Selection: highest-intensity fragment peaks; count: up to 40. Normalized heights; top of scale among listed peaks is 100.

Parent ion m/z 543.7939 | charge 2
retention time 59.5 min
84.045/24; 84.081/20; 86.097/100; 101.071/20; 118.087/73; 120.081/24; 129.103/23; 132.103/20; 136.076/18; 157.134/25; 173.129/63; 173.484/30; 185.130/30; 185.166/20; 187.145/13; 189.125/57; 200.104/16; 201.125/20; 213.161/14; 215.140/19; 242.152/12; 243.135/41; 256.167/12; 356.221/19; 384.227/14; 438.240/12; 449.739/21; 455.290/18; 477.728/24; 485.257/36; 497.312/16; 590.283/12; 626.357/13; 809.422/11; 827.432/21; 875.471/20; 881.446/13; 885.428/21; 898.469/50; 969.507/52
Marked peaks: imm(L/I) (86.097), y1 (118.087), y2 (189.125), b10 (969.507), b9 (898.469), internal IE (243.135), b2 (185.130), a2 (157.134), imm(E-H2O) (84.045), b8 (827.432), imm(Q) (101.071), internal IE-CO (215.140), internal AQ (200.104), b5 (497.312), b4 (384.227), b9-NH3 (881.446), b6 (626.357), y3-H2O (242.152), y6 (590.283), b3 (256.167), b8-H2O (809.422)
Potential peptides:
1) ALAQIENSAAV	99%
Modifications: none; Elemental formula: C46H79N13O17; Monoisotopic mass: 1085.5717 Da; Precursor error: +1.4 ppm; Cleavages seen: 8 of 10

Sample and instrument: Species of origin: Homo sapiens. Conditions of this sample: run type: fraction series; strain: SK-N-MC expressing HLA-A*02:01; material: cells; health: Ewing sarcoma; treatment: interferon gamma; dose: 100 IU/mL; time: 24 h; extract: HLA class I peptides (bb7.2 immunoprecipitation); fraction: 6. Data were acquired on peptides that had not been treated with a protease. Tandem mass spectra were obtained on Orbitrap Fusion by means of HCD fragmentation.